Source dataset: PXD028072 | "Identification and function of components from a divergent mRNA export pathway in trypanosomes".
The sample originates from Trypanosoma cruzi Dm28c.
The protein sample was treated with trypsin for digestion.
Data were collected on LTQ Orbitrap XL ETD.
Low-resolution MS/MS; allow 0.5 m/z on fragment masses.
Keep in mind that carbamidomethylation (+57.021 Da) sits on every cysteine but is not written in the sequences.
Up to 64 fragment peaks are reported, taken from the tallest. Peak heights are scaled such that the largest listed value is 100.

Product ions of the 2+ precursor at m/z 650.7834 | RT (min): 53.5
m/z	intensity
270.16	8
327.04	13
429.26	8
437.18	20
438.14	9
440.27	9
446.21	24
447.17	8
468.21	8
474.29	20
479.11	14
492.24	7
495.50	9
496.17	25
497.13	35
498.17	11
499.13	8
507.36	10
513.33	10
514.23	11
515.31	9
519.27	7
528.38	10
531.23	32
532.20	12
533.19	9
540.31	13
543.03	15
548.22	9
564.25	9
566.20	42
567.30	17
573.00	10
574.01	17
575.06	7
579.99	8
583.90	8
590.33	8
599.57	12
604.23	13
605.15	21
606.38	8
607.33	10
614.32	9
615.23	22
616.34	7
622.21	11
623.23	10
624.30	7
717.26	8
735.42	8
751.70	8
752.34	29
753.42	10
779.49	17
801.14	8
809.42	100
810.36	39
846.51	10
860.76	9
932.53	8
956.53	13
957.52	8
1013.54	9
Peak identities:
437.18 → y3 +FDR
566.20 → y4 +E
752.34 → y5 +W
809.42 → y6 +G
956.53 → y7 +F
1013.54 → y8 +G
507.36 → y8 2+
543.03 → y9 2+ +A
492.24 → b5
548.22 → y4-H2O
270.16 → b3-H2O
327.04 → b4-H2O
474.29 → b5-H2O
531.23 → b6-H2O
717.26 → b7-H2O
532.20 → b6-H2O iso1
567.30 → y4 iso1
753.42 → y5 iso1
810.36 → y6 iso1
957.52 → y7 iso1
Suggested sequence: ESAGFGWEFDR
Certainty: confident, 99%
Could also be: -
Mods: none | Formula: C59H77N15O19 | Calculated monoisotopic mass: 1299.5520 Da | Mass error: +0.2 ppm | Matched intensity: 46% | Backbone bonds with an ion: 7 of 10 | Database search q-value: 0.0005 | Order not fixed by the main ion series: E1-S2, F9-R11